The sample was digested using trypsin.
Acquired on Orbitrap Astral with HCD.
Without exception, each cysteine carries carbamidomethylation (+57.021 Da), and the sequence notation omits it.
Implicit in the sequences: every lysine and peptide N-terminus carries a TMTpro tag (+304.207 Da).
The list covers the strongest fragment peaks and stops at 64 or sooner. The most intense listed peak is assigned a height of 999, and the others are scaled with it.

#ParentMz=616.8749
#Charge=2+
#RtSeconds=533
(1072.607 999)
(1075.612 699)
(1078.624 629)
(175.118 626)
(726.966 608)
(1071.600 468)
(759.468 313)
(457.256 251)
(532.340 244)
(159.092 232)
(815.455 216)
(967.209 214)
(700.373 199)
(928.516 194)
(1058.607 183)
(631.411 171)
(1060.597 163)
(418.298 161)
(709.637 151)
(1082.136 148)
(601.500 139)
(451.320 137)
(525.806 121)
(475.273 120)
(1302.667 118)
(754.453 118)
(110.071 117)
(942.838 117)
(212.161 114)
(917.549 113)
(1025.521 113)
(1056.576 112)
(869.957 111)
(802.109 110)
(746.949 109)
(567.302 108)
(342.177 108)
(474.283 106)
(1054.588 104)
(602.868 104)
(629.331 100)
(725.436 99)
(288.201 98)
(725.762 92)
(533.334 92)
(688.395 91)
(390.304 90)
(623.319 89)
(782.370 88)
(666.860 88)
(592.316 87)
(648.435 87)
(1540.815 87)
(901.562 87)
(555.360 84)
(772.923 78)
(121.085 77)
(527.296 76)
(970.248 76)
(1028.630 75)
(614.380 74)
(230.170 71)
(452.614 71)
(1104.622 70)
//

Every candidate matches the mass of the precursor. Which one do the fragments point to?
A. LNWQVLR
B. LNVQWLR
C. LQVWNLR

B fits best.

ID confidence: 0.99
Assigned peaks: 159.092 immonium W | 175.118 y_1+ | 288.201 y_2+ | 342.177 int NVQ | 390.304 a_1+ | 418.298 b_1+ | 457.256 y_3-NH3+ | 474.283 y_3+ | 527.296 int VQWL | 532.340 b_2+ | 614.380 b_3-NH3+ | 631.411 b_3+ | 759.468 b_4+ | 815.455 y_6+ | 928.516 b_5-NH3+